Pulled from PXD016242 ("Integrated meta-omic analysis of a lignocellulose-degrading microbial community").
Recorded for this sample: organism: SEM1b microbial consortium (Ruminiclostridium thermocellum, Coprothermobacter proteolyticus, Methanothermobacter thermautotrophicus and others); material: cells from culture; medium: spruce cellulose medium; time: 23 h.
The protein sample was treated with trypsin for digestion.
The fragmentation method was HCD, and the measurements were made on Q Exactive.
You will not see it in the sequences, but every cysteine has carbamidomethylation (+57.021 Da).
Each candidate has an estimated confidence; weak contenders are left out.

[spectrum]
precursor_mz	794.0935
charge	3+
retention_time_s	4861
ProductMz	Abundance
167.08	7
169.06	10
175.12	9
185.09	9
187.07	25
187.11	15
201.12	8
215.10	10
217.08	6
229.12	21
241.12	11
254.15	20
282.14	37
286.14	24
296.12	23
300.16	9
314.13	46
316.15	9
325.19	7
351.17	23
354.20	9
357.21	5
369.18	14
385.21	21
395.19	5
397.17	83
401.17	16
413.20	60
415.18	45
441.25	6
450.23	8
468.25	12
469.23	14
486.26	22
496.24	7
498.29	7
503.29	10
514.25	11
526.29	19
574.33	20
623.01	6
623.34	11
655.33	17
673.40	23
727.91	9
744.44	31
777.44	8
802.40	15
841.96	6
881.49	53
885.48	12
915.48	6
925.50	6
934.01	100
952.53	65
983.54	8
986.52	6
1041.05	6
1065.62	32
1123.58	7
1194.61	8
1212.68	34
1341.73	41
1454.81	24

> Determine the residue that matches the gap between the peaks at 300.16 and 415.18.
The residue mass of aspartate (D) is 115.03, which matches the gap of 115.02.

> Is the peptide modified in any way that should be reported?
No reportable modification.

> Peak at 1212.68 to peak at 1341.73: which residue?
A residue mass of 129.04, that of glutamate (E), matches the observed gap of 129.05.

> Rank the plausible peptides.
EGLDVPSEVIEFIAHAVATNIR (confidence 0.99)

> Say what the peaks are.
167.08  internal PS-H2O
169.06  b2-H2O
175.12  y1
185.09  internal PS
187.07  b2
187.11  internal DV-CO
201.12  internal LD-CO
215.10  internal DV
217.08  internal SE
229.12  internal LD
282.14  b3-H2O
286.14  internal GLD
296.12  internal PSE-H2O
300.16  b3
314.13  internal PSE
316.15  internal SEV
385.21  internal GLDV
397.17  b4-H2O
413.20  internal VPSE
415.18  b4
441.25  y8(2+)
486.26  a5
496.24  b5-H2O
503.29  y4
514.25  b5
526.29  internal PSEVI
574.33  y5
655.33  internal PSEVIE
673.40  y6
727.91  y13(2+)
744.44  y7
777.44  y14(2+)
841.96  y15(2+)
881.49  y8
885.48  y16(2+)
925.50  y17-NH3(2+)
934.01  y17(2+)
952.53  y9
983.54  y18(2+)
1041.05  y19(2+)
1065.62  y10
1212.68  y11
1341.73  y12
1454.81  y13

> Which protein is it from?
Chromosomal replication initiator protein DnaA (dnaA, B5Y6N7, Coprothermobacter proteolyticus), residues 388 to 409.

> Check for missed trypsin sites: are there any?
No.

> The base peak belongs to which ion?
m/z 934.01 is assigned as y17(2+), that is, the last 17 residues (PSEVIEFIAHAVATNIR), charge 2+.

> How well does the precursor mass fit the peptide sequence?
Computed m/z 794.0884, giving +6.4 ppm error.